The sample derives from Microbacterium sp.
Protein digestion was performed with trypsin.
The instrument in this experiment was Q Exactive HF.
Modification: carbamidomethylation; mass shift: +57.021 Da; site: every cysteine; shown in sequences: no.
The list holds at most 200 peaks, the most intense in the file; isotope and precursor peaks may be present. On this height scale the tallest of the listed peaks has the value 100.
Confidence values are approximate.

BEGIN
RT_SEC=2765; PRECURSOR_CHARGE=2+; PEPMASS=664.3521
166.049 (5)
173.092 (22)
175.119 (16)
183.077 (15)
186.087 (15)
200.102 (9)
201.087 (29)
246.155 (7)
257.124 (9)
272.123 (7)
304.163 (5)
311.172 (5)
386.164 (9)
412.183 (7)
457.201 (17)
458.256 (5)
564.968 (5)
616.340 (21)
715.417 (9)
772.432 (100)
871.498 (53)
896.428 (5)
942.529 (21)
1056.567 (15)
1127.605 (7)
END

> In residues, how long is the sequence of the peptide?
13 residues.

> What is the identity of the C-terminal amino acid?
Arginine (R)

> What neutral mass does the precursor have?
Mass (neutral) 1326.690 Da, computed as (m/z − 1.00728) × 2.

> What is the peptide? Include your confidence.
1) AEANAVGVAQIER: 0.99

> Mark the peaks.
175.119,y1
304.163,y2
616.340,y5
715.417,y6
772.432,y7
871.498,y8
942.529,y9
1056.567,y10
1127.605,y11
201.087,b2
272.123,b3
386.164,b4
457.201,b5
183.077,b2-H2O
173.092,a2
186.087,int(AN)
200.102,int(AQ)
257.124,int(ANA)